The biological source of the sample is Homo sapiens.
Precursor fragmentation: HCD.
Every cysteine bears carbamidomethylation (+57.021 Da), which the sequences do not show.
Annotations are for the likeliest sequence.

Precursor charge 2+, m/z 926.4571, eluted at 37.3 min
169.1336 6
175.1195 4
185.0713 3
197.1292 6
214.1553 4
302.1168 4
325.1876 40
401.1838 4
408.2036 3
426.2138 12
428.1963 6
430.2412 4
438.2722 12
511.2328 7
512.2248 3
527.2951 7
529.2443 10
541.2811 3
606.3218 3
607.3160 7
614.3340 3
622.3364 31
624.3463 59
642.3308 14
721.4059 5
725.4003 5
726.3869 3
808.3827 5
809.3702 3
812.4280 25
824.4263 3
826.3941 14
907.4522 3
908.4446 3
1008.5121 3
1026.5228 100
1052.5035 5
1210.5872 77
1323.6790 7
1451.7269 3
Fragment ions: internal PV-CO at 169.1336; y1 at 175.1195; internal PV at 197.1292; internal PVQ at 325.1876; internal WVD at 401.1838; y4 at 430.2412; internal PVQL at 438.2722; y5 at 527.2951; y6-NH3 at 607.3160; y6 at 624.3463; y7 at 725.4003; b6-H2O at 808.3827; b6-NH3 at 809.3702; y8 at 812.4280; b6 at 826.3941; b7-H2O at 907.4522; y10-H2O at 1008.5121; y10 at 1026.5228
Possible peptides:
#1 (+42.01)-CPVQLWVDSTPPPGTR: 90%
PTMs: acetylation on the N-terminus | Calculated mass: 1850.8985 Da | Mass error: +0.6 ppm | Matched intensity: 59% | From protein: Cellular tumor antigen p53 (TP53, P04637) | Location: 141-156 | Species: Homo sapiens | Neutral mass: 1850.900 Da